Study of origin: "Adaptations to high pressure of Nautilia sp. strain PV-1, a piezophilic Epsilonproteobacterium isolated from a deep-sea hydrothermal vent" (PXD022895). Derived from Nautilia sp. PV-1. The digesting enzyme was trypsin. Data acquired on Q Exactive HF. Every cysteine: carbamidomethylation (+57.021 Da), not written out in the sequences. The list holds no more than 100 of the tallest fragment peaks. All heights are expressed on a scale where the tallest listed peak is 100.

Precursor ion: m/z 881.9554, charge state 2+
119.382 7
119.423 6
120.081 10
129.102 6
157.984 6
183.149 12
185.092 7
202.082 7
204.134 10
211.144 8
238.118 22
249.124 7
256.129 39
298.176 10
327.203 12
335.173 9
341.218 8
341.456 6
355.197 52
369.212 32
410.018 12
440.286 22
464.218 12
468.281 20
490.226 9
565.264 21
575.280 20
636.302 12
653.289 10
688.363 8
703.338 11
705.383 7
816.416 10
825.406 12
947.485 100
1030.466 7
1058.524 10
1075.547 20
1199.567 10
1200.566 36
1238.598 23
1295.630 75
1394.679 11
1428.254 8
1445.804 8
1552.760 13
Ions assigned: y2 = 204.134; y3 = 335.173; y4 = 464.218; y5 = 565.264; y6 = 636.302; y9 = 947.485; y10 = 1075.547; y11 = 1238.598; y12 = 1295.630; y13 = 1394.679; y15 = 1552.760; y16++ = 825.406; b2 = 211.144; b3 = 298.176; b4 = 369.212; b5 = 468.281; b7 = 688.363; b8 = 816.416; y1-H2O = 129.102; y10-NH3 = 1058.524; a2 = 183.149; a4 = 341.218; a5 = 440.286; internal-PS = 185.092; internal-PSA-H2O = 238.118; internal-PSA = 256.129; internal-PSAV = 355.197; internal-YQPT = 490.226; internal-PSAVGY = 575.280
First choice: IPSAVGYQPTLATEMGK
ID confidence: 0.99
Modifications: none
Monoisotopic mass: 1761.8971 Da
Intensity explained: 78%
Bonds covered: 13 of 16
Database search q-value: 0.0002
Source protein: ATP synthase subunit beta (atpD, B9L7Y7)
Observed mass: 1761.896 Da
Residues whose order the peaks leave open: P9-L11, G16-K17